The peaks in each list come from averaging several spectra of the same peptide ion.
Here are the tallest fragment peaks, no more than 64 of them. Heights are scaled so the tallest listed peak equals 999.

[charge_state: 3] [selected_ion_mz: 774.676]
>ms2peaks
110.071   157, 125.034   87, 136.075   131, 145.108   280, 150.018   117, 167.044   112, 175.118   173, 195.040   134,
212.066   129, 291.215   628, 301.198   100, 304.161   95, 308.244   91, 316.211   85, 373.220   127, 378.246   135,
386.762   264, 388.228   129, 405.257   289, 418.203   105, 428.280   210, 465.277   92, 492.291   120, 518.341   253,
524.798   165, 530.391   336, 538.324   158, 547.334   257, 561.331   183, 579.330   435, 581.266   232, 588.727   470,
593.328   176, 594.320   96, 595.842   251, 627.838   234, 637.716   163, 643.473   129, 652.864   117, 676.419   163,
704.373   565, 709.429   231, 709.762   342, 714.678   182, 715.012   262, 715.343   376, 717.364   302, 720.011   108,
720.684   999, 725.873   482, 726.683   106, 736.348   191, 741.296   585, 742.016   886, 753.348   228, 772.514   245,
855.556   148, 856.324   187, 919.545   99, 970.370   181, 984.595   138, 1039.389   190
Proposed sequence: [+144.1021]-IK[+144.1021]IEM[+15.9949]EHS[+79.9663]NDC[+57.0215]YNER 0.99
PTMs: an iTRAQ 4-plex tag on the N-terminus, an iTRAQ 4-plex tag on K2, oxidation on M5, phosphorylation on S8 and carbamidomethylation on C11 | Theoretical neutral mass: 2321.0061 Da | Intensity explained: 42%
Assigned peaks:
- 110.071: immonium H
- 136.075: immonium Y
- 145.108: intact tag
- 175.118: y1
- 304.161: y2
- 378.246: b4-NH3²⁺
- 386.762: b4²⁺
- 418.203: y3
- 524.798: b6²⁺
- 530.391: b2
- 581.266: y4
- 588.727: y9-H3PO4²⁺
- 593.328: b7²⁺
- 627.838: b8-H3PO4²⁺
- 637.716: y9²⁺
- 643.473: b3
- 741.296: y5
- 742.016: precursor-H3PO4³⁺
- 753.348: precursor-CH4SO³⁺
- 772.514: b4
- 855.556: b5-CH4SO
- 856.324: y6
- 919.545: b5
- 970.370: y7
- 984.595: b6-CH4SO
- 1039.389: y8-H3PO4

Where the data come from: Sample from Plasmodium falciparum. Fragmentation by HCD.